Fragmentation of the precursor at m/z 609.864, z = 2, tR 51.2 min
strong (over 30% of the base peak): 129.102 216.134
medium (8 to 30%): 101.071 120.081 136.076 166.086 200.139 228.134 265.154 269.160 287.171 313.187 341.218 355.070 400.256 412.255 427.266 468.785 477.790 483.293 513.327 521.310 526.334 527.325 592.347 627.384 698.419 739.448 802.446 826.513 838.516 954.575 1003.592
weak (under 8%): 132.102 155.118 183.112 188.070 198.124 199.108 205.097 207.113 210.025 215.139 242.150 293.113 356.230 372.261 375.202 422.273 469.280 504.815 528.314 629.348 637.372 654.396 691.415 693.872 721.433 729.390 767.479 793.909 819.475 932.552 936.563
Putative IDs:
1. SKAIQVAKQVF	99%
Elemental formula: C56H95N15O15 | Bonds covered: 9 of 10 | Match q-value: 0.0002 | Precursor neutral mass: 1217.713 Da
Peak assignments: 166.086 = y1 | 265.154 = y2 | 521.310 = y4 | 592.347 = y5 | 691.415 = y6 | 819.475 = y7 | 932.552 = y8 | 1003.592 = y9 | 216.134 = b2 | 287.171 = b3 | 400.256 = b4 | 528.314 = b5 | 627.384 = b6 | 698.419 = b7 | 826.513 = b8 | 954.575 = b9 | 477.790 = b9++ | 527.325 = b10++ | 375.202 = y3-H2O | 802.446 = y7-NH3 | 198.124 = b2-H2O | 199.108 = b2-NH3 | 269.160 = b3-H2O | 936.563 = b9-H2O | 468.785 = b9-H2O++ | 469.280 = b9-NH3++ | 372.261 = a4 | 200.139 = int. KA | 228.134 = int. QV | 242.150 = int. IQ | 313.187 = int. AIQ | 341.218 = int. IQV | 356.230 = int. KQV | 412.255 = int. AIQV | 427.266 = int. QVAK | 101.071 = imm. Q | 120.081 = imm. F

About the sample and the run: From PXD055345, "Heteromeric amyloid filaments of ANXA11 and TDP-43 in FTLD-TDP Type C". The sample was obtained from Homo sapiens. The sample: material: prefrontal cortex, sarkosyl-insoluble filament extract; clinical group: FTLD-TDP type C; extract: sarkosyl-insoluble, chymotrypsin digest; fraction: 1. Proteins were cut into peptides with chymotrypsin. Acquisition: HCD on Q Exactive Plus.